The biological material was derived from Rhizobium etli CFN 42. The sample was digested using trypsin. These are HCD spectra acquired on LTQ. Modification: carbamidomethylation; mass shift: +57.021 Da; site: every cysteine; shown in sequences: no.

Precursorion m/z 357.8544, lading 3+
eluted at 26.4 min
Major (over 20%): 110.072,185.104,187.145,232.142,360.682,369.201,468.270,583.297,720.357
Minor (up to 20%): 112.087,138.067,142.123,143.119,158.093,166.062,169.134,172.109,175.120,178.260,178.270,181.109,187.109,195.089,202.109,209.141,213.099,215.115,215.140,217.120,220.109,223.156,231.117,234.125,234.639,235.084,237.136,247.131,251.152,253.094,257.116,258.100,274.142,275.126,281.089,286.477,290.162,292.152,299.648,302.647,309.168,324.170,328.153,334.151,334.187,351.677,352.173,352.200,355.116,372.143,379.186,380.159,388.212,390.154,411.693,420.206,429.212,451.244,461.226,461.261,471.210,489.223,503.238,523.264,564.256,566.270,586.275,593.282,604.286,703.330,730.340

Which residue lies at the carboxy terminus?
Arginine [R].

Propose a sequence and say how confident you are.
TLHHDVHGR [very high, 99%]

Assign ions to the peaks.
y1: 175.120
y2: 232.142
y3: 369.201
y3 2+: 185.104
y4: 468.270
y4 2+: 234.639
y5: 583.297
y5 2+: 292.152
y6: 720.357
y6 2+: 360.682
y7 2+: 429.212
y7 3+: 286.477
y8 3+: 324.170
b2: 215.140
b3: 352.200
b5: 604.286
b5 2+: 302.647
y1-NH3: 158.093
y2-NH3: 215.115
y4-NH3: 451.244
y5-NH3: 566.270
y6-NH3: 703.330
y6-H2O 2+: 351.677
y7-H2O 2+: 420.206
b3-H2O: 334.187
b5-H2O: 586.275
a2: 187.145
internal HG: 195.089
internal VH-CO: 209.141
internal LH-CO: 223.156
internal VH: 237.136
internal HH-CO: 247.131
internal LH: 251.152
internal HD: 253.094
internal HH: 275.126
internal LHH: 388.212
internal HHD: 390.154
internal HHDV: 489.223
internal LHHD: 503.238
Imm-H: 110.072
Imm-R-NH3: 112.087